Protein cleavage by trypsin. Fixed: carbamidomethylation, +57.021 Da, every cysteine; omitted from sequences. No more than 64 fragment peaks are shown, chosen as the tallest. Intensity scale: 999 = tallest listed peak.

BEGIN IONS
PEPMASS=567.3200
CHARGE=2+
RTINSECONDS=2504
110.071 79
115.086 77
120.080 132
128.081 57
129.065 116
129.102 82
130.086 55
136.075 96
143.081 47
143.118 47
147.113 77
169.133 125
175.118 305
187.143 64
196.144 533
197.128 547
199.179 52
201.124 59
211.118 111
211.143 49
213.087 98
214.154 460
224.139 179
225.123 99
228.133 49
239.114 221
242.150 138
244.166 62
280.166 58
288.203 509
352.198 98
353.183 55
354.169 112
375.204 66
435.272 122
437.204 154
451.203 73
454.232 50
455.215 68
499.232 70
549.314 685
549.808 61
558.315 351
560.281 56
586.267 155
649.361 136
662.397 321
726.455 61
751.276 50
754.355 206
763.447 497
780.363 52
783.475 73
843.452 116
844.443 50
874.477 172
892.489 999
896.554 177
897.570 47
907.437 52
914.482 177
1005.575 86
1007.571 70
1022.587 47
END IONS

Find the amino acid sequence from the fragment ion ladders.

The neutral mass is 1132.625 Da for the 2+ precursor at m/z 567.3200.

From the C-terminus, the y series, with water plus one proton (19.018) as its origin:
y1 175.118: +156.100 = R
y2 288.203: +113.085 = L/I
y3 435.272: +147.069 = F
y4 549.314: +114.042 = N
y5 662.397: +113.083 = L/I
y6 763.447: +101.050 = T
y7 892.489: +129.042 = E
y8 1005.575: +113.086 = L/I
Last y ion to whole peptide (MH+): 128.06 = Q

This spectrum was matched to QIETINFLR, which has a computed mass of 1132.624 Da. The ladders do not distinguish L from I.

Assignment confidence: 99%
Ion assignments:
120.08: imm. F
175.12: y1+
214.15: a2+
224.14: b2-H2O+
225.12: b2-NH3+
228.13: internal IN
242.15: b2+
288.20: y2+
353.18: b3-H2O+
354.17: b3-NH3+
375.20: internal INF
435.27: y3+
454.23: b4-H2O+
455.22: b4-NH3+
549.31: y4+
558.32: parent-H2O++
662.40: y5+
763.45: y6+
874.48: y7-H2O+
892.49: y7+
1005.58: y8+